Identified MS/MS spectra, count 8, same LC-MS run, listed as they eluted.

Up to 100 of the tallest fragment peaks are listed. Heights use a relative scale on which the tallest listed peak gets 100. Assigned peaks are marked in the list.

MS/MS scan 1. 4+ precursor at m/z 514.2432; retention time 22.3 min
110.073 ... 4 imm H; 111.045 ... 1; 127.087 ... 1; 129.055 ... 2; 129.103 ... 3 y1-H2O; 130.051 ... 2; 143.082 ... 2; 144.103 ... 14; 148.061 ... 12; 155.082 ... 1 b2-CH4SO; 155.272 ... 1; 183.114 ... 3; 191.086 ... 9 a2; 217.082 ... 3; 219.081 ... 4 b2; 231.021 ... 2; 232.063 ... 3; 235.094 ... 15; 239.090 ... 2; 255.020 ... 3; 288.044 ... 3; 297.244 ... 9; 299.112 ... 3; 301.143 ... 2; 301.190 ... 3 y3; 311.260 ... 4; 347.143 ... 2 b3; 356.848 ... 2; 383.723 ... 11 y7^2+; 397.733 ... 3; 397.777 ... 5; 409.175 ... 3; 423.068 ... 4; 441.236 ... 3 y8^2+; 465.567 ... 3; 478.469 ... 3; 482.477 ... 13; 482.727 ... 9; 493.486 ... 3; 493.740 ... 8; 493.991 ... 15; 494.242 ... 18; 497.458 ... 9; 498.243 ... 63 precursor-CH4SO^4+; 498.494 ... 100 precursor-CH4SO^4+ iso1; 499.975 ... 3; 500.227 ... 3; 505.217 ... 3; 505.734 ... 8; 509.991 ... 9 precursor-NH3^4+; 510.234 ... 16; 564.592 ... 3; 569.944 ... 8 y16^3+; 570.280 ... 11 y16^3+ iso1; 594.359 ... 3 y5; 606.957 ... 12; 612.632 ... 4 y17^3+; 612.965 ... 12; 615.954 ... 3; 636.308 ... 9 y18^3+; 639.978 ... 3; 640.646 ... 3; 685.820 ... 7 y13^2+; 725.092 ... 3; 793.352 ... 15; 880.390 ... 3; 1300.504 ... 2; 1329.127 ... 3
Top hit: M(+15.99)AQSLHSDTADDTAHRPGK (90%)
Cleavages seen: 8 of 18 | Measured neutral mass: 2052.944 Da | Order not shown by the fragments: S4-H6, S7-D11, T13-A14, H15-R16, P17-K19

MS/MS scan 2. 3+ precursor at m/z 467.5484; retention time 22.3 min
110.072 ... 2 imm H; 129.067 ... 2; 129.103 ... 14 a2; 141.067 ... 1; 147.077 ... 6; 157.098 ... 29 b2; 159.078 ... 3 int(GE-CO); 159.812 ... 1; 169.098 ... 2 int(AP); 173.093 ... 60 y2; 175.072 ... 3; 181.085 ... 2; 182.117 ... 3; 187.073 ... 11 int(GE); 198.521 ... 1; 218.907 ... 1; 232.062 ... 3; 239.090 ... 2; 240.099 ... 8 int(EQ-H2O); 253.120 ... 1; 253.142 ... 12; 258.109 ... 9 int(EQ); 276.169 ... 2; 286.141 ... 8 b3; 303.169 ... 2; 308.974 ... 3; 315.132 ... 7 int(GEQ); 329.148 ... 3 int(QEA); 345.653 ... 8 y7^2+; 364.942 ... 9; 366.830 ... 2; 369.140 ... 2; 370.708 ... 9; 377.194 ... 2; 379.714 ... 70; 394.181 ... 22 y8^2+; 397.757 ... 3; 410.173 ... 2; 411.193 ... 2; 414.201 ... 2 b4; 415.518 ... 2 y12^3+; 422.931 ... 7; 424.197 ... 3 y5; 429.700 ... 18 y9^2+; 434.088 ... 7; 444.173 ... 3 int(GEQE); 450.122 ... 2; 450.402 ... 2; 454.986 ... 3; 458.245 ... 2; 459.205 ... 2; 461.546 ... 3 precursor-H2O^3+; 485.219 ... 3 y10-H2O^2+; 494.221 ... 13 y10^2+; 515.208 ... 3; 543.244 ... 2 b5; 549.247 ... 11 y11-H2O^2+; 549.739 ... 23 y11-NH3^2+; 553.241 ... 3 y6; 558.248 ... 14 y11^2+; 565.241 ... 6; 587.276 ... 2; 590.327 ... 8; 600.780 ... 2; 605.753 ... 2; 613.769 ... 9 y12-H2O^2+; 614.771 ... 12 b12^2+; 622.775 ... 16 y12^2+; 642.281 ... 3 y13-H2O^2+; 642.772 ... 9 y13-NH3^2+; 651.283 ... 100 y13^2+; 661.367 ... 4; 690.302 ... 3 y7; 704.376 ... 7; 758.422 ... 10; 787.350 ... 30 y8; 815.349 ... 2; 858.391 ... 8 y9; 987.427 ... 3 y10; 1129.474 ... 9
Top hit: VGEQEAPHEGGHPG (99%)
Cleavages seen: 10 of 13 | Measured neutral mass: 1399.623 Da | Order not shown by the fragments: G10-H12, P13-G14

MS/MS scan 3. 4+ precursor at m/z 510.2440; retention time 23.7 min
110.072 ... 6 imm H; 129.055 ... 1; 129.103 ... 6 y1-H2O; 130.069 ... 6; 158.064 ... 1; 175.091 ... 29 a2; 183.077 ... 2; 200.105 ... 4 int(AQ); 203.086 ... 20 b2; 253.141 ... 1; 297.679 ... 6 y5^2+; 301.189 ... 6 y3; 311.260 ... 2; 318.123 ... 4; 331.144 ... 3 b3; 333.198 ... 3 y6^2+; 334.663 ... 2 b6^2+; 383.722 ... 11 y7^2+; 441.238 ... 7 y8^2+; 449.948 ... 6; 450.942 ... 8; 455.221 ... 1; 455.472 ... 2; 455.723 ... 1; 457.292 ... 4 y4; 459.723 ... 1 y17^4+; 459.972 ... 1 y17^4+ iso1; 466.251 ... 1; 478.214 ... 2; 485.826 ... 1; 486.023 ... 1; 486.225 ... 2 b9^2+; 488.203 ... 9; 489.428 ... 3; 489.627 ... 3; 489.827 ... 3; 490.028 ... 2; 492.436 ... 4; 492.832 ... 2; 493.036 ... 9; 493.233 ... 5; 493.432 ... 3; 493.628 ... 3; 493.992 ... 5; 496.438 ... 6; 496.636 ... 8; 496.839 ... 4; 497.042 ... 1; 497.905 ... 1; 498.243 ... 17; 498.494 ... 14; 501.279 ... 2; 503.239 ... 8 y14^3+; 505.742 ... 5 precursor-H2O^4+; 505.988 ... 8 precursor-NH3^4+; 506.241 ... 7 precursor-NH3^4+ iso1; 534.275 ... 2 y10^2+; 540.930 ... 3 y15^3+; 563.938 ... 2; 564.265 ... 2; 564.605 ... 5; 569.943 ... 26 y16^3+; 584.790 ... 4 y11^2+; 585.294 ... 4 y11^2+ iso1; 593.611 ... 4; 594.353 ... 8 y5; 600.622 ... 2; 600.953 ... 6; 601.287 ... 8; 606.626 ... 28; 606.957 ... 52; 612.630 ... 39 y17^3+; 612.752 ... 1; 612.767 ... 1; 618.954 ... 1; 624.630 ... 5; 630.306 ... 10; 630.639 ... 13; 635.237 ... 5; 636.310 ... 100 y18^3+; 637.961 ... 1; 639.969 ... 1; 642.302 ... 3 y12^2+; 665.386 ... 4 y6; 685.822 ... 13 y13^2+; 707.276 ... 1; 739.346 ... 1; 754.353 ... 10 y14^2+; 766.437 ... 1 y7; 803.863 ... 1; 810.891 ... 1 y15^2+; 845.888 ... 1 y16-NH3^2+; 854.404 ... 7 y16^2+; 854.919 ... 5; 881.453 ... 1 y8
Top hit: MAQSLHSDTADDTAHRPGK (99%)
Cleavages seen: 15 of 18 | Measured neutral mass: 2036.947 Da | Order not shown by the fragments: A10-D11, P17-K19

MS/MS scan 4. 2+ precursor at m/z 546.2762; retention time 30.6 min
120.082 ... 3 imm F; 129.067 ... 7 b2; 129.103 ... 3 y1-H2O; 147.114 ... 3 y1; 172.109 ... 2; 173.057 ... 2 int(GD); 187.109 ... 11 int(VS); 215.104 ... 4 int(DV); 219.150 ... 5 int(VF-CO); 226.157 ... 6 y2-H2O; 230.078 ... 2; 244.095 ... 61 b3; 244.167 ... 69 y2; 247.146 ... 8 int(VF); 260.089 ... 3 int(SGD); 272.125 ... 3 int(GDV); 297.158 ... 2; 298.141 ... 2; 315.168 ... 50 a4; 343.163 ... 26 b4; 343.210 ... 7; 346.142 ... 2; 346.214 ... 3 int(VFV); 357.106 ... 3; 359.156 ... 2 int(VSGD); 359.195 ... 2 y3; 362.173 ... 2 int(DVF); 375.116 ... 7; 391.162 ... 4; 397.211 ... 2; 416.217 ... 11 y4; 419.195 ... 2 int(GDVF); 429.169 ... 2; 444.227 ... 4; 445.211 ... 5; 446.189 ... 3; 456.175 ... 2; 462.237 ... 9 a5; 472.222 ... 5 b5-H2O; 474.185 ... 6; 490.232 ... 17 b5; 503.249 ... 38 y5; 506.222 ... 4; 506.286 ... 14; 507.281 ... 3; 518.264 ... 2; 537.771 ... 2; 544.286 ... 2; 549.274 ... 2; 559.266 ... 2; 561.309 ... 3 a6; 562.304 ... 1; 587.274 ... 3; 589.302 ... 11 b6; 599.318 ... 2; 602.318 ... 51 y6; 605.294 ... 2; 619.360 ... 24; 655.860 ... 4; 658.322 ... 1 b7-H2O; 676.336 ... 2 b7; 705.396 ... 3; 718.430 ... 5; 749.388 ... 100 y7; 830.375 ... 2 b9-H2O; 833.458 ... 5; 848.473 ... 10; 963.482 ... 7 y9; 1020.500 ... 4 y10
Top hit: AGDVFVSGDPK (99%)
Cleavages seen: 10 of 10 | Measured neutral mass: 1090.538 Da | Order not shown by the fragments: none

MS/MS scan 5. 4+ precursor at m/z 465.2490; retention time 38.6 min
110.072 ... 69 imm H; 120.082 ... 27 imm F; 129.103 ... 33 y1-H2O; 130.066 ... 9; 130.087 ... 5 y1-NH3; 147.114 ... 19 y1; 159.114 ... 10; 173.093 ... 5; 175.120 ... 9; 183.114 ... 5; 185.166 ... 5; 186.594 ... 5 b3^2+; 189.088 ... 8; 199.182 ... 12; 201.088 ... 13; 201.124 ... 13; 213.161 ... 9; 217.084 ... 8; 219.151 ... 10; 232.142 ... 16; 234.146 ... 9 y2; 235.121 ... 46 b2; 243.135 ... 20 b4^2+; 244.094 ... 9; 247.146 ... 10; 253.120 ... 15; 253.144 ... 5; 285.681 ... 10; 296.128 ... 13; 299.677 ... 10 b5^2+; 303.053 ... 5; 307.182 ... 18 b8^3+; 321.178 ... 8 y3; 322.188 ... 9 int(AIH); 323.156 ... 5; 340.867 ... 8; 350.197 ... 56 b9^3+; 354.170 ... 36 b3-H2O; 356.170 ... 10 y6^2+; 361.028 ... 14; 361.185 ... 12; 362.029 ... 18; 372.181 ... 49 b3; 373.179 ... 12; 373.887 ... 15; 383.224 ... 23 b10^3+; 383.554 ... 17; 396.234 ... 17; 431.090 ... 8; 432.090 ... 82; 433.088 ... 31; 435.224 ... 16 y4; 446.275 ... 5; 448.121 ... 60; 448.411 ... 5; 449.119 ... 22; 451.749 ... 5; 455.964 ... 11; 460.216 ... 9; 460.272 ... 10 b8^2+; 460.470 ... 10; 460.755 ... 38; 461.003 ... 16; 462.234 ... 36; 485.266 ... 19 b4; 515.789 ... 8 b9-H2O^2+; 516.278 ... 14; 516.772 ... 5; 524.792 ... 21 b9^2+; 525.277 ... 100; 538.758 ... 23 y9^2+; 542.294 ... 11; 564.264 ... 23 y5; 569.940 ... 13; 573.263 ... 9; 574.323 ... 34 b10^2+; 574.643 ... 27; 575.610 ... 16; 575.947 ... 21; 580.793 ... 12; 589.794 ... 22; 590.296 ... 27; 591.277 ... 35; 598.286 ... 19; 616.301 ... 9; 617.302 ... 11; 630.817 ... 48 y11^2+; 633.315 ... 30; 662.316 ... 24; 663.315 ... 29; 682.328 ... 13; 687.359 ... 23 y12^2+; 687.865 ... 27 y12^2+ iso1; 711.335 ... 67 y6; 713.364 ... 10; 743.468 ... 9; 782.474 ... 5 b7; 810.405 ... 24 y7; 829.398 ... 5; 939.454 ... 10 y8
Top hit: HPHIIAIHEVFENSSK (99%)
Cleavages seen: 13 of 15 | Measured neutral mass: 1856.967 Da | Order not shown by the fragments: H1-P2, A6-I7

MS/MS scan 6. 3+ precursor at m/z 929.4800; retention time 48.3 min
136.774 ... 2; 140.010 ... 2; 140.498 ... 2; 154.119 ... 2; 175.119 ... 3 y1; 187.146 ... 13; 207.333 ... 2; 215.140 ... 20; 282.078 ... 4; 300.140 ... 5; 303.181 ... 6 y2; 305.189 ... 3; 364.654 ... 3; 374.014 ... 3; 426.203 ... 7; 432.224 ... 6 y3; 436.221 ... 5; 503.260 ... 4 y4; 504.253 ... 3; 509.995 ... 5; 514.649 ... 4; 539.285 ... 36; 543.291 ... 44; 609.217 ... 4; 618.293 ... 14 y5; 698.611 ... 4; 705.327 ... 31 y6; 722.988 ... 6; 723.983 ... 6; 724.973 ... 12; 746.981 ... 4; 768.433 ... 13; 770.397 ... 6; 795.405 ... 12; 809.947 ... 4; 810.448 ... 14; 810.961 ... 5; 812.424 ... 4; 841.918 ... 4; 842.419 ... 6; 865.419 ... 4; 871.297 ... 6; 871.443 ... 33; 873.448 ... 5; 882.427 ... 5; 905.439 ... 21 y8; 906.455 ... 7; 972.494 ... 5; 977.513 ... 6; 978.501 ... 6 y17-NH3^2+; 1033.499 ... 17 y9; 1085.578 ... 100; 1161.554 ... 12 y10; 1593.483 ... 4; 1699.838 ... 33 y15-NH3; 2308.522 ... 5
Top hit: RSEIDNVKKQISNLQQSISDAEQR (90%)
Cleavages seen: 9 of 23 | Measured neutral mass: 2785.418 Da | Order not shown by the fragments: R1-L14, S17-I18

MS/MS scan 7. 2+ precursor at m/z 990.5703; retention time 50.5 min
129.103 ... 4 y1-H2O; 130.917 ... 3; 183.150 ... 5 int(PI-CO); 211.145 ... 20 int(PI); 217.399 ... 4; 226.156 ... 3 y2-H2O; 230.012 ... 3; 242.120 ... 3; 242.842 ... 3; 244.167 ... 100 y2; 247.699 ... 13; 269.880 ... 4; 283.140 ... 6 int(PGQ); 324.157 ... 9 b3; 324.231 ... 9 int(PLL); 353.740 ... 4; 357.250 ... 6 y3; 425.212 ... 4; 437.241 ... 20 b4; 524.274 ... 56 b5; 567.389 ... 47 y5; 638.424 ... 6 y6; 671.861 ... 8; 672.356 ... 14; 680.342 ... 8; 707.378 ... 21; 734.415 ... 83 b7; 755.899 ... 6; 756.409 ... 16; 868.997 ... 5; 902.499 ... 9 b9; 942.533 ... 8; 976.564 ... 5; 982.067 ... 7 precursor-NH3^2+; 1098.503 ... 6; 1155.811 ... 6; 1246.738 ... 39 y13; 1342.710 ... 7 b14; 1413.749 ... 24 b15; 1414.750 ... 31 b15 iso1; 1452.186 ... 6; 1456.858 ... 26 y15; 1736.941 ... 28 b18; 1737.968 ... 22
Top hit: PPELSPIPASPGQAAPLLPK (90%)
Cleavages seen: 9 of 19 | Measured neutral mass: 1979.126 Da | Order not shown by the fragments: P1-E3, P6-I7, P8-A9, S10-A14, P16-L17, P19-K20

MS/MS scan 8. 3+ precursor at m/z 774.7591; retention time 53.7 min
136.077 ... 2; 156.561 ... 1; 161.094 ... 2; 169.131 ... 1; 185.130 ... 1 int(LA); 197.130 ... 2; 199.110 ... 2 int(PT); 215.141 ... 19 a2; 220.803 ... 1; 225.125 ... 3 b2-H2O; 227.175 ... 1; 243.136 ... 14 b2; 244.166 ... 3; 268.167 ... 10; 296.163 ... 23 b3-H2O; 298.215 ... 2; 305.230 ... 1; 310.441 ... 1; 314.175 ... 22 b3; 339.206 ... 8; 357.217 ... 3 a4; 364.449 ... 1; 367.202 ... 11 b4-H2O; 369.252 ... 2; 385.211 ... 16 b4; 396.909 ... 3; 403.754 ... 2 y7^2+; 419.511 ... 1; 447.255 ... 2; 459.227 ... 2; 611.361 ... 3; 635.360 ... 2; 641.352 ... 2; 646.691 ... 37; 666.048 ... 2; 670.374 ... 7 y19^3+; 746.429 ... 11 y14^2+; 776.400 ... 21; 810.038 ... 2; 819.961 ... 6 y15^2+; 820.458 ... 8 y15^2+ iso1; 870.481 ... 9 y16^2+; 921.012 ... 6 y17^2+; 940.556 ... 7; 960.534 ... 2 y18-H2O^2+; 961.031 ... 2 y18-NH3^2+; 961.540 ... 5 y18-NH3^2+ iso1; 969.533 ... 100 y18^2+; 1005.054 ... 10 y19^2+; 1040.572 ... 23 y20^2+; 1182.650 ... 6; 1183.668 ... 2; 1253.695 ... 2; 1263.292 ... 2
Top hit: ELAAPTTFGSLDELAPPRPLAR (90%)
Cleavages seen: 8 of 21 | Measured neutral mass: 2321.255 Da | Order not shown by the fragments: E1-L2, G9-A15, P16-R22

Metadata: The sample originates from Homo sapiens. Peptide fragmentation: HCD.